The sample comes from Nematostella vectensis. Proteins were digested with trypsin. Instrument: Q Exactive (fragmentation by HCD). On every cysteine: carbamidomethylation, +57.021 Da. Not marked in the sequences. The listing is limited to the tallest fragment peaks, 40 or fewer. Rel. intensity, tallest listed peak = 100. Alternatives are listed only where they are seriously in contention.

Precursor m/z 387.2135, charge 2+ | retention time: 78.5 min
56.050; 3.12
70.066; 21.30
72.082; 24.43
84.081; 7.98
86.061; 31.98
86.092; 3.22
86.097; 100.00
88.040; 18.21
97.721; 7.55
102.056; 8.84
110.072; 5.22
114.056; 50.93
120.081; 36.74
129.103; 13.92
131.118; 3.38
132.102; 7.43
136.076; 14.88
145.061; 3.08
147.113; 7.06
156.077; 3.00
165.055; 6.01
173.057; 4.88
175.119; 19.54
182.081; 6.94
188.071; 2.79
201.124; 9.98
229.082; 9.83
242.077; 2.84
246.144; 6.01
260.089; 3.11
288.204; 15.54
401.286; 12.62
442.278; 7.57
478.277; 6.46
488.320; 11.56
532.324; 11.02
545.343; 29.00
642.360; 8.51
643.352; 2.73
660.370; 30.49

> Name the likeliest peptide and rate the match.
[+42.0106]-ADGSLLR
Certainty: 99%

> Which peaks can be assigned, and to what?
175.119 is y1, 288.204 is y2, 401.286 is y3, 488.320 is y4, 545.343 is y5, 660.370 is y6, 114.056 is b1, 229.082 is b2, 642.360 is y6-18, 86.061 is a1, 145.061 is internal GS, 173.057 is internal DG, 201.124 is internal SL, 242.077 is internal DGS-18, 260.089 is internal DGS, 86.097 is L/I immonium, 88.040 is D immonium

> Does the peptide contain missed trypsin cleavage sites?
No.

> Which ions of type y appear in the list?
y1, y2, y3, y4, y5 and y6.

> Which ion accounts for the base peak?
The ion L/I immonium gives the peak at m/z 86.097; it corresponds to the immonium ion of leucine or isoleucine.

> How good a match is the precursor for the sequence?
Compared with the calculated m/z (387.2112), the error amounts to +5.8 ppm.